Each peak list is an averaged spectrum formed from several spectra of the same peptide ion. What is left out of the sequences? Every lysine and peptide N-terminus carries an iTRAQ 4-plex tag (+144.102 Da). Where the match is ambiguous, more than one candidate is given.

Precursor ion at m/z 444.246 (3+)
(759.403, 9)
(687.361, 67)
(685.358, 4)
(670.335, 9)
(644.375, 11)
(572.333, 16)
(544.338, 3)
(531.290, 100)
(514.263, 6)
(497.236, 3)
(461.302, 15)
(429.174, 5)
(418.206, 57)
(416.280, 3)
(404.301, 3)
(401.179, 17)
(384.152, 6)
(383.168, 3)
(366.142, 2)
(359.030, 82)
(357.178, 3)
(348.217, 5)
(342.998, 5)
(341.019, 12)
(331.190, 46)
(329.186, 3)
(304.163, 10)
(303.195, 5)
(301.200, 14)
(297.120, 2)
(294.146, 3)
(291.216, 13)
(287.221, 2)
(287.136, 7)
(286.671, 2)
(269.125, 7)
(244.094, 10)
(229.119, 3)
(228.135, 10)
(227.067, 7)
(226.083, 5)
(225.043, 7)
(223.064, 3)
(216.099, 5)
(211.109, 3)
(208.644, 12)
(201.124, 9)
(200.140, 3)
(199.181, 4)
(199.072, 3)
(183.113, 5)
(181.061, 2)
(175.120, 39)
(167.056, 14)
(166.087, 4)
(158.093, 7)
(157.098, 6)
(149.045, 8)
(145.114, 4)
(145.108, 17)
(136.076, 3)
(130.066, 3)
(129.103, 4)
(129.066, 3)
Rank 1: WIQDILNER
Est. probability: 0.99
PTMs: only the fixed ones
Cleavages seen: 7 of 8
Order not shown by the fragments: I2-Q3
Interpreted peaks: whole tag = 145.108; y1-NH3 = 158.093; y1 = 175.120; int. LN-CO = 200.140; int. DI-CO = 201.124; int. QD-CO = 216.099; int. LN = 228.135; int. DI = 229.119; int. QD = 244.094; y2-NH3 = 287.136; a1 = 303.195; y2 = 304.163; b1 = 331.190; int. IQD = 357.178; y3-NH3 = 401.179; a2 = 416.280; y3 = 418.206; y4-NH3 = 514.263; y4 = 531.290; a3 = 544.338; b3 = 572.333; y5 = 644.375; b4-NH3 = 670.335; b4 = 687.361; y6 = 759.403

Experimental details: The sample originates from Plasmodium falciparum. Fragmentation method: HCD.